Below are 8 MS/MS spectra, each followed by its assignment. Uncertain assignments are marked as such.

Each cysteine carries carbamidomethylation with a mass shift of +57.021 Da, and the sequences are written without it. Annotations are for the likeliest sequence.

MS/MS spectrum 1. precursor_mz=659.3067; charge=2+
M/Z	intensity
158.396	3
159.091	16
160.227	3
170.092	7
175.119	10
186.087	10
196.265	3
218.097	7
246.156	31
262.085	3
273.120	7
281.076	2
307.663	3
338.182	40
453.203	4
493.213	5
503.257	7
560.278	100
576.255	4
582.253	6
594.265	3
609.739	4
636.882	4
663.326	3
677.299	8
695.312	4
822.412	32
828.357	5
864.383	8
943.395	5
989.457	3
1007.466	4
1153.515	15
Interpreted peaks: nothing assigned
Top hit: no reliable match
Measured neutral mass: 1316.599 Da

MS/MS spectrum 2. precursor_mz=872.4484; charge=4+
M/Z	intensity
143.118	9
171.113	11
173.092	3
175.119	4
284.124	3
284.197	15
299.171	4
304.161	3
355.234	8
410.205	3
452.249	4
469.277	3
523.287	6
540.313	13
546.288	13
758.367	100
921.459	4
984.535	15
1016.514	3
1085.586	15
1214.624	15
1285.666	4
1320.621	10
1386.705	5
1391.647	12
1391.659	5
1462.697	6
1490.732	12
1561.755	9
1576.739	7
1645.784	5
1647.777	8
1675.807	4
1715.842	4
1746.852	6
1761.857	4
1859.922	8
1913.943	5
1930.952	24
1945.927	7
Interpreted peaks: 175.12 (y1) | 304.16 (y2) | 546.29 (y4) | 758.37 (y6) | 984.54 (y8) | 1085.59 (y9) | 1214.62 (y10) | 1285.67 (y11) | 1386.71 (y12) | 171.11 (b2) | 284.20 (b3) | 355.23 (b4) | 469.28 (b5) | 540.31 (b6) | 1859.92 (b18) | 1930.95 (b19) | 452.25 (b5-NH3) | 523.29 (b6-NH3) | 921.46 (b18-H2O 2+) | 1913.94 (b19-NH3) | 143.12 (a2) | 173.09 (internal-AT) | 299.17 (internal-IAN)
Top hit: AVIANAPSSDAHVQQLEQAVATAETLIPDLEER
Estimated probability: 0.99
Could also be: none in contention
PTMs: none; Calculated monoisotopic mass: 3485.7638 Da; Precursor mass error: +0.2 ppm; Bond coverage: 16 of 32; Protein match: Nuclear anchorage protein 1 (anc-1, Q9N4M4); Measured neutral mass: 3485.764 Da; Residues whose order the peaks leave open: A1-V2, P7-Q18, V20-A21, P28-D29, L30-E31

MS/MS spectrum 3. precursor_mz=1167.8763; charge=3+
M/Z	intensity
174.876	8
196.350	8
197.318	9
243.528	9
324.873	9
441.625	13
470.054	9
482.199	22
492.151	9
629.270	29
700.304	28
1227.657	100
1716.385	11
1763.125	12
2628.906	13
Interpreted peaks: 1227.66 (y12) | 482.20 (b4) | 629.27 (b5) | 700.30 (b6)
Top hit: [-17.0265]-QQNQFALLGSDVDSDDEESNVPTTSNLVSSPPK
Estimated probability: 0.60
Could also be: other 0.40
Measured neutral mass: 3500.607 Da

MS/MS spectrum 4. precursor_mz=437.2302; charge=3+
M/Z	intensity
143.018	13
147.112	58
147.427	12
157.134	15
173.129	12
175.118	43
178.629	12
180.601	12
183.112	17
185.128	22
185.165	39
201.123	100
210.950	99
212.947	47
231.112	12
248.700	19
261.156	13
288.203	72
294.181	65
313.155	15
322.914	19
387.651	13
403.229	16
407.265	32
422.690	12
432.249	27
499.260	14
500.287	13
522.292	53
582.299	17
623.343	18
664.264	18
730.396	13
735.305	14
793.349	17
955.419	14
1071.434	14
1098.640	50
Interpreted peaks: 147.11 (y1) | 294.18 (y2) | 407.27 (y3) | 522.29 (y4) | 623.34 (y5) | 499.26 (b4) | 582.30 (b10 2+) | 201.12 (a2)
Top hit: DLRNTSTDLFK
Estimated probability: 0.95
Could also be: none in contention
PTMs: none; Calculated monoisotopic mass: 1308.6674 Da; Precursor mass error: +1.1 ppm; Bond coverage: 6 of 10; Protein match: Myosin-4 (unc-54, P02566); Protein positions: 1482-1492; Measured neutral mass: 1308.669 Da; Residues whose order the peaks leave open: D1-N4, T5-S6

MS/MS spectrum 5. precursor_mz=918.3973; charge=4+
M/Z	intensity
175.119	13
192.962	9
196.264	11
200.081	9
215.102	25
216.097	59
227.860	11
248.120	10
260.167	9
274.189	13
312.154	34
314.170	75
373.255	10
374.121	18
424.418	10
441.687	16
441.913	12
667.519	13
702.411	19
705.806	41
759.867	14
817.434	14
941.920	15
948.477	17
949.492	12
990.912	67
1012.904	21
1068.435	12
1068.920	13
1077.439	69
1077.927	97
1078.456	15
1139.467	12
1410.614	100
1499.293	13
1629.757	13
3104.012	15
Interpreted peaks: 175.12 (y1) | 274.19 (y2) | 373.26 (y3) | 702.41 (y6) | 817.43 (y7) | 948.48 (y8) | 1012.90 (b18 2+) | 1077.44 (b19 2+) | 1629.76 (y14-NH3) | 1068.44 (b19-H2O 2+) | 1068.92 (b19-NH3 2+) | 312.15 (internal-PVD) | 374.12 (internal-EED)
Top hit: EESVSPKPDETHEEDADEEPVDEEMDTEVVVR
Estimated probability: 0.90
Could also be: none in contention
PTMs: none; Calculated monoisotopic mass: 3669.5636 Da; Precursor mass error: -0.9 ppm; Bond coverage: 8 of 31; Protein match: E3 ubiquitin-protein ligase RBBP6 (rbpl-1, O62235); Protein positions: 668-699; Measured neutral mass: 3669.560 Da; Residues whose order the peaks leave open: E1-E18, P20-E24, T27-V29

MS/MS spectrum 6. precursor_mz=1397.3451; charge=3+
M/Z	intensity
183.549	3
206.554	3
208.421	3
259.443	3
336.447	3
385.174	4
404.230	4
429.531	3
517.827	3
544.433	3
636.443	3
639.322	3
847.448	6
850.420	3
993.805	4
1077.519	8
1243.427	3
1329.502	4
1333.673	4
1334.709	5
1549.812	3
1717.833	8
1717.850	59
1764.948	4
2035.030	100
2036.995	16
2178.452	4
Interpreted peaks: nothing assigned
Top hit: not identified
Measured neutral mass: 4189.013 Da

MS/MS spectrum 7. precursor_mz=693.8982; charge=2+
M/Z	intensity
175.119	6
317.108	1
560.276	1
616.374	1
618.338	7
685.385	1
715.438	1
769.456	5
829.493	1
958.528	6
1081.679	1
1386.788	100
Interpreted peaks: nothing assigned
Top hit: unassigned
Measured neutral mass: 1385.782 Da

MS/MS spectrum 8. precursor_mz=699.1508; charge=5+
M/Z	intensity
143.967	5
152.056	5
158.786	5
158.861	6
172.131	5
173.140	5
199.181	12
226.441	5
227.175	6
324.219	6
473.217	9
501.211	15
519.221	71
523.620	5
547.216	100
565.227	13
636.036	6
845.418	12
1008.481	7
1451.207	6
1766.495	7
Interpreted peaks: 845.42 (y7) | 1008.48 (y8) | 227.18 (b2) | 199.18 (a2)
Top hit: LLYLGAASGTTVSHCSDVVGPEGIVYAVEFSHR
Estimated probability: 0.60
Could also be: other 0.40
Measured neutral mass: 3490.718 Da

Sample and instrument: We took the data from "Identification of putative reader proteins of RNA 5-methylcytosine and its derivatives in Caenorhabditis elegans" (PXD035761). Species sampled: Caenorhabditis elegans. enzyme=trypsin. Spectra were acquired on Q Exactive. Fragments with a clear isotope pattern were recalculated as singly charged ions.